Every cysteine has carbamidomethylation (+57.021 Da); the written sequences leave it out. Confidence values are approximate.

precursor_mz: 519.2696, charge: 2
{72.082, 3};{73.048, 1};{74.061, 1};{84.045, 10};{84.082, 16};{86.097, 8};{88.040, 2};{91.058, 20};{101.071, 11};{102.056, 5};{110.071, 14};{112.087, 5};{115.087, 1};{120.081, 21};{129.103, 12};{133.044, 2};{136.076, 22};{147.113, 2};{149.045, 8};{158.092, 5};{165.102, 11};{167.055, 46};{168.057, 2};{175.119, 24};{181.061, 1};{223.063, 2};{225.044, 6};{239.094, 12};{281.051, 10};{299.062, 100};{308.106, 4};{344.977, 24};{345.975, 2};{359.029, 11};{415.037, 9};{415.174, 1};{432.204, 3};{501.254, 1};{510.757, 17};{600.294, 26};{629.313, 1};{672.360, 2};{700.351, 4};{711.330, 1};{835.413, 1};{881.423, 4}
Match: RMNVQAYR
Confidence: 0.98
Modifications: none | Chemical formula: C43H72N16O12S | Calculated mass: 1036.5236 Da | Error: +1.0 ppm | Intensity explained: 22% | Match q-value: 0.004 | Precursor neutral mass: 1036.525 Da | Order not fixed by the main ion series: M2-V4
Peak labels: y1 = 175.12, Y immonium = 136.08, parent-NH3^2+ = 510.76, Q immonium = 101.07, Q-NH3 immonium = 84.05, R-NH3 immonium = 112.09, y1-NH3 = 158.09, b6 = 700.35, y7 = 881.42, V immonium = 72.08, a6 = 672.36, b5 = 629.31, b4 = 501.25

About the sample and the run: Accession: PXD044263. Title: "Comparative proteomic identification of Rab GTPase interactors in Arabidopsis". Origin (species): Arabidopsis thaliana. Recorded for this sample: strain: Col-0; material: roots; treatment: naphthyl acetic acid; dose: 5 µM; time: 3 days after treatment (17 days growth); medium: 0.3x Murashige and Skoog, 1% sucrose, liquid; extract: anti-GFP co-immunoprecipitation of crosslinked microsomes. The peptides come from proteins digested with trypsin. Spectrometer: Q Exactive.